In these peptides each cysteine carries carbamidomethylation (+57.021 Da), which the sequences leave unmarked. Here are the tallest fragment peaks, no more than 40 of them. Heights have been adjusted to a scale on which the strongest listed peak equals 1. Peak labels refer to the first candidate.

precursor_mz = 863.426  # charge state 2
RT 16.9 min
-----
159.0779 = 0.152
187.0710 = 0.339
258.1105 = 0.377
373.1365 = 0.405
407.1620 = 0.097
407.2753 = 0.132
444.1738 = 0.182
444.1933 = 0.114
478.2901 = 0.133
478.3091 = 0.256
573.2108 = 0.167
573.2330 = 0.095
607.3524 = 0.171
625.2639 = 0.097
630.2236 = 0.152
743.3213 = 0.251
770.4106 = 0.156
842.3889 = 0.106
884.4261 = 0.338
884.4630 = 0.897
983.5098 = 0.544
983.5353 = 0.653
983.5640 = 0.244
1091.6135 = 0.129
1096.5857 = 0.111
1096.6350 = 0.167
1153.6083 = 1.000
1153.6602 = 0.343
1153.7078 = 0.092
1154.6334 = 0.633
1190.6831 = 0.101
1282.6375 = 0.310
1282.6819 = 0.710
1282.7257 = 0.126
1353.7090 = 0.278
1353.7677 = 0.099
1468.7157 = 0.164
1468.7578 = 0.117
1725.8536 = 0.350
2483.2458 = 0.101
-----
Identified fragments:
- y4, 478.3091
- y5 +E, 607.3524
- y6 +Y, 770.4106
- y7 +N, 884.4630
- y8 +V, 983.5098
- y9 +L, 1096.5857
- y10 +G, 1153.6083
- y11 +E, 1282.6819
- y12 +A, 1353.7090
- y13 +D, 1468.7157
- b2 +DA, 187.0710
- b3 +A, 258.1105
- b4 +D, 373.1365
- b5 +A, 444.1738
- b6 +E, 573.2108
- b8 +GL, 743.3213
- b9 +V, 842.3889
- a2, 159.0779
Candidate: DAADAEGLVNYEAFIK [99%]
Modifications: none
Chemical formula: C77H116N18O27
Monoisotopic mass: 1724.8257 Da
Matched intensity: 58%
Backbone bonds with an ion: 11 of 15
Protein: EF-hand domain-containing protein (A0A0K0E289)
Protein positions: 125-140
Precursor neutral mass: 1724.837 Da

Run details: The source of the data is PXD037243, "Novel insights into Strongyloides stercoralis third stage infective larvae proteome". Sample origin: Strongyloides stercoralis. The study characterises the proteome of Strongyloides stercoralis infective third-stage larvae (iL3) cultured from the stool of an infected person. Identified proteins were annotated by GO and InterPro terms and screened for low homology and predicted B-cell epitopes to propose serodiagnostic candidates. There is no comparison between conditions. Conditions of this sample: material: infective third-stage larvae (iL3); time: 3 days agar plate culture; extract: RapiGest SF in TEAB lysate, tryptic digest. Peptides were generated by digestion with trypsin. Spectra were acquired on TripleTOF 5600.